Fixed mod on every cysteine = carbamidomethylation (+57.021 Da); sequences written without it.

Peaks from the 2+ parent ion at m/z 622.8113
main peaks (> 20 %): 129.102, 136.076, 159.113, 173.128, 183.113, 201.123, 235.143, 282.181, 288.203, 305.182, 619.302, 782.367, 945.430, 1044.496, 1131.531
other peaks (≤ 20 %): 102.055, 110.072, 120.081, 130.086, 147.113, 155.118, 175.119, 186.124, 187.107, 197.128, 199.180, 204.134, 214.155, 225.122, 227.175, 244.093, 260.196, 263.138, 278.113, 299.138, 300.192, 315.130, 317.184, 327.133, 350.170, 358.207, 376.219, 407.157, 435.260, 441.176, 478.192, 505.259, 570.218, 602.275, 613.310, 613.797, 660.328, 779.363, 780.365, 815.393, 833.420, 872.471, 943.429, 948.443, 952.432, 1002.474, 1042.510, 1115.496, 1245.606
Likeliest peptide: ISVYYNEATGK, 99%
Molecular formula: C56H85N13O19; Share of listed intensity explained: 77%; Cleavages seen: 10 of 10; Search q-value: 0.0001; From protein: Tubulin beta chain (tubb5, A0A8M2BKU1); Protein positions: 47-57; Protein's organism: Danio rerio; Order not fixed by the main ion series: none
Fragment assignments:
102.06: immonium E
129.10: y1-18
130.09: y1-17
136.08: immonium Y
147.11: y1
173.13: a2
183.11: b2-18
186.12: y2-18
187.11: y2-17
201.12: b2
204.13: y2
235.14: internal VY-28
244.09: internal NE
263.14: internal VY
278.11: internal YN
282.18: b3-18
299.14: internal YY-28
300.19: b3
305.18: y3
315.13: internal NEA
327.13: internal YY
350.17: internal SVY
358.21: y4-18
376.22: y4
407.16: internal YNE
441.18: internal YYN
478.19: internal YNEA
505.26: y5
570.22: internal YYNE
602.28: y6-17
619.30: y6
782.37: y7
945.43: y8
1044.50: y9
1131.53: y10

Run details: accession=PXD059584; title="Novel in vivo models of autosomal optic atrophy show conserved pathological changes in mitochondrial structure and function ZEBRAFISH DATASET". Taxon: Danio rerio. Conditions of this sample: material: larval heads. The digest was prepared with trypsin. Source instrument: Q Exactive. Fragment peaks have been charge-reduced to 1+ wherever their charge could be determined.